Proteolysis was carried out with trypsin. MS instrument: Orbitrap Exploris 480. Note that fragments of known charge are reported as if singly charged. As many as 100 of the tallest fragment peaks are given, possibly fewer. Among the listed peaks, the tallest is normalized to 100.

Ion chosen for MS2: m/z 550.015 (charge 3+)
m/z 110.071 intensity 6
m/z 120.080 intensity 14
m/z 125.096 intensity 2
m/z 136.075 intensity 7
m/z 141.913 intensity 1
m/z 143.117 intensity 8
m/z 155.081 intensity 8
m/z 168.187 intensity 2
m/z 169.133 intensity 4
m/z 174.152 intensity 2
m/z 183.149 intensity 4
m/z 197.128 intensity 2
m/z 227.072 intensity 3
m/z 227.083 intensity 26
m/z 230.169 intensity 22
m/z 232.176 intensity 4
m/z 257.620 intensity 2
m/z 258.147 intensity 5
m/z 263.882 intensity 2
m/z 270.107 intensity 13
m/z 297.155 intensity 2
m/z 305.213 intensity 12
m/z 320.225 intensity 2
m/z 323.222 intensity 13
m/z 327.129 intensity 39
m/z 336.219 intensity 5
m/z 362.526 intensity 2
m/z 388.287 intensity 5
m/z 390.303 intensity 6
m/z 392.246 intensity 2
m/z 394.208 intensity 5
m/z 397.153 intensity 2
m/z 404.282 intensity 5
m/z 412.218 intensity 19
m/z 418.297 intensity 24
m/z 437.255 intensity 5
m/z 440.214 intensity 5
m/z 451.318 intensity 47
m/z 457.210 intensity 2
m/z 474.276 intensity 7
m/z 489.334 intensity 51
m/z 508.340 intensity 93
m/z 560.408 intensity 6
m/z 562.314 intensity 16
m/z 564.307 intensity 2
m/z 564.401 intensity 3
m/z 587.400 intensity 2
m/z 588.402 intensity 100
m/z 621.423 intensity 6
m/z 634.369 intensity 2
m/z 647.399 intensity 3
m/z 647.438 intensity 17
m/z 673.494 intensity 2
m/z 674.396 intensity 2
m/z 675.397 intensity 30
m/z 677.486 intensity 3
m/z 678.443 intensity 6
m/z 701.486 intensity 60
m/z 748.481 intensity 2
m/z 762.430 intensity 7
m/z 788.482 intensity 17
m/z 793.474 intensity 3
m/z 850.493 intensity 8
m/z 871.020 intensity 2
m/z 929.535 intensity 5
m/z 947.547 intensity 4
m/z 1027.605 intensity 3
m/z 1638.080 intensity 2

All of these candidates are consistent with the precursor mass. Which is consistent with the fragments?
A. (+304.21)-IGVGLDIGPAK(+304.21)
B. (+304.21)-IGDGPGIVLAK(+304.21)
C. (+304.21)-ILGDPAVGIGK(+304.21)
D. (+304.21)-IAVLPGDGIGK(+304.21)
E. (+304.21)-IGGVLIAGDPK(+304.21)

D, sequence (+304.21)-IAVLPGDGIGK(+304.21). The matched b and y ions number 2 for A, 2 for B, 7 for C, 13 for D and 2 for E.

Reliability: very strong, 99%
Marked peaks: 155.081 -> internal PG, 270.107 -> internal PGD, 305.213 -> intact tag, 327.129 -> internal PGDG, 390.303 -> a1, 418.297 -> b1, 440.214 -> internal PGDGI, 451.318 -> y1, 474.276 -> y7++, 489.334 -> b2, 508.340 -> y2, 560.408 -> a3, 588.402 -> b3, 621.423 -> y3, 673.494 -> a4, 678.443 -> y4, 701.486 -> b4, 793.474 -> y5, 850.493 -> y6, 929.535 -> y7-H2O, 947.547 -> y7, 1027.605 -> b8